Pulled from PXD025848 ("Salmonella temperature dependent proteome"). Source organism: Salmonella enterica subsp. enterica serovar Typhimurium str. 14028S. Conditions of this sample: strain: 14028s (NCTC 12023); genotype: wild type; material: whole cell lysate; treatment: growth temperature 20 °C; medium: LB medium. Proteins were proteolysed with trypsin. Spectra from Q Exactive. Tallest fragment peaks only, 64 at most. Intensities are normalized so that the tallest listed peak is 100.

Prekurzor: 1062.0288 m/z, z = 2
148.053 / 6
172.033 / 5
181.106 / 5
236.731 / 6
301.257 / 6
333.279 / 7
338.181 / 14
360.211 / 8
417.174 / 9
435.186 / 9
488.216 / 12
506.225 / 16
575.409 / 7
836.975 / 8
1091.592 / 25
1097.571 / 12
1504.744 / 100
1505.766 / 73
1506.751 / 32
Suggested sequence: TFADAIPNSDPLMILADYR (90%)
Theoretical neutral mass: 2122.0405 Da; Precursor error: +1.2 ppm; Intensity explained: 51%; Cleavages seen: 5 of 18; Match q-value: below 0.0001; Neutral mass: 2122.043 Da
Ion assignments:
mz,ion
338.181,y2
417.174,b4-H2O
435.186,b4
488.216,b5-H2O
506.225,b5
1091.592,y9
1504.744,y13